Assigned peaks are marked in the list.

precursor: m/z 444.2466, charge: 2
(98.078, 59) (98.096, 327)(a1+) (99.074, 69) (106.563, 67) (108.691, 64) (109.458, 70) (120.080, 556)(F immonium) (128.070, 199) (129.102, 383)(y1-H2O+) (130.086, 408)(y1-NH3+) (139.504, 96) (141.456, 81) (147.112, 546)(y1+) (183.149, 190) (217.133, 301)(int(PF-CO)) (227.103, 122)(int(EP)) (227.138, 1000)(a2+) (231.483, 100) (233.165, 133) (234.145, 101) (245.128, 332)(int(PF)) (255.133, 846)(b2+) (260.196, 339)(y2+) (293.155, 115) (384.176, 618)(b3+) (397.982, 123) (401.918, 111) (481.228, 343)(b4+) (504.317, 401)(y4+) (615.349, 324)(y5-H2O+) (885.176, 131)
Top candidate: (+26)-VEEPFIK
Conf.: fairly high
Precursor error: -1.5 ppm
Intensity explained: 80%
Bonds covered: 5 of 6
Precursor neutral mass: 886.479 Da

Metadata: The sample was sourced from Flavobacterium johnsoniae UW101. The sample: strain: UW101; extract: SDS-PAGE gel bands, trypsin digest. Proteins were subjected to digestion with trypsin. The experiment used Orbitrap Fusion Lumos as its mass spectrometer.